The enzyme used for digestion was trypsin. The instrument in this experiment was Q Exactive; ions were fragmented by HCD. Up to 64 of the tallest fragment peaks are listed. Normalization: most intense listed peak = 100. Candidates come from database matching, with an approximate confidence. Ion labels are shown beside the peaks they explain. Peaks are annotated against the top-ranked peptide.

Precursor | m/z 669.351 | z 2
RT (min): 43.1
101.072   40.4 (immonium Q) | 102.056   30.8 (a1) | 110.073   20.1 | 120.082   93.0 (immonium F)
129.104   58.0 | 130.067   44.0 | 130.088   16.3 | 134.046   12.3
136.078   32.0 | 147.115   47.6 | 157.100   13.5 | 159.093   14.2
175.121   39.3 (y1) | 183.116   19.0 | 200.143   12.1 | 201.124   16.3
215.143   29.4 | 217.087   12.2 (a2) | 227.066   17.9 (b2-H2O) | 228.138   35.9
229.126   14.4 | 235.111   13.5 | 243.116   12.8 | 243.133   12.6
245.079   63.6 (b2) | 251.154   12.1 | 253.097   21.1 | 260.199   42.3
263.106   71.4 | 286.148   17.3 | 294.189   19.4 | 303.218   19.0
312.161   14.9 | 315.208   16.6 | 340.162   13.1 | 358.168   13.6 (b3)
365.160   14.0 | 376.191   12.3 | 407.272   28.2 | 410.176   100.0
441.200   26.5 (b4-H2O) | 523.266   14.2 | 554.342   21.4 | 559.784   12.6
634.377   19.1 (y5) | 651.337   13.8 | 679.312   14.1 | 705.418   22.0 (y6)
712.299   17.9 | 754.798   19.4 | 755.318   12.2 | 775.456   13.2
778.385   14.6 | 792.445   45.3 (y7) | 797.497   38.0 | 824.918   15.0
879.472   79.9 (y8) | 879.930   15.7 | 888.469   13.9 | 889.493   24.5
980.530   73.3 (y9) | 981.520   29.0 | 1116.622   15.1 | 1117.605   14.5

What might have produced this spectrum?
EDITSSAQFALR
How sure: 99%

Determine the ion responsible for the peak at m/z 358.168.
It is b3 at m/z 358.168: the first 3 residues (EDI), charge 1+.

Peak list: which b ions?
b2 and b3.